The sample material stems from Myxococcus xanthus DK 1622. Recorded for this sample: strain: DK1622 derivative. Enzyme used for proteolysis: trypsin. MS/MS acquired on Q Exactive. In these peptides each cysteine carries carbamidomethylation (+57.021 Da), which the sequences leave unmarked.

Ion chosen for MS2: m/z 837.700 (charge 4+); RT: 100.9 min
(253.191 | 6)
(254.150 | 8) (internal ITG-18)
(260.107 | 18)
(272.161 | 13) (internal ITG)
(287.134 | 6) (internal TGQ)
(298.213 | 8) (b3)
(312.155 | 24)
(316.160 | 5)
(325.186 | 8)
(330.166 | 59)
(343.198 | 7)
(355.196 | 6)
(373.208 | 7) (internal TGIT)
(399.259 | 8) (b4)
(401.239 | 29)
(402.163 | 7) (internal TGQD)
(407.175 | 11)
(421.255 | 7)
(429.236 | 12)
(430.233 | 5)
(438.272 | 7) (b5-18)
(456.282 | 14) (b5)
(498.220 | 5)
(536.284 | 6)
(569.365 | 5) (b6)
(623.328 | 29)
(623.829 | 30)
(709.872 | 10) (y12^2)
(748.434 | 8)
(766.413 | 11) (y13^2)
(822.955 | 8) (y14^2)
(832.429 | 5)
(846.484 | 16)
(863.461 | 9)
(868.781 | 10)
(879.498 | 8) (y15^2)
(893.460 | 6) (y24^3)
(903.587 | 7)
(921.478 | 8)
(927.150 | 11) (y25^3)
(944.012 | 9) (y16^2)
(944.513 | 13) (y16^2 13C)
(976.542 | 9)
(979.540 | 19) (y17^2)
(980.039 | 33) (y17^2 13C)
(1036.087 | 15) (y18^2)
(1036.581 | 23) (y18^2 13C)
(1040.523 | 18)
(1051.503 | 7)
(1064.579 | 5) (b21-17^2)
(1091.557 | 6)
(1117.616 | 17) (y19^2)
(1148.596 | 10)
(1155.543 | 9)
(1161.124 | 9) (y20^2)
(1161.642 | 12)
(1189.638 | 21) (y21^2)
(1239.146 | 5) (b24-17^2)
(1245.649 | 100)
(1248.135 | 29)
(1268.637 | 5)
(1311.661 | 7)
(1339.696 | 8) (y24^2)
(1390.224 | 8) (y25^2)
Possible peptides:
  ALITGITGQDGSYLAELLLSKGYEVHGMVRR	confident
Chemical formula: C148H243N41O45S
Monoisotopic mass: 3346.7707 Da
Species: Myxococcus xanthus
Measured neutral mass: 3346.771 Da
Looks chimeric with: LTDVPGDLDLVDVFR/2 at m/z 837.44, with b3 at 330.166; y3 at 421.255; b4 at 429.236; y4 at 536.284; y6 at 748.434; y7 at 863.461; y8 at 976.542; y10 at 1148.596; y11 at 1245.649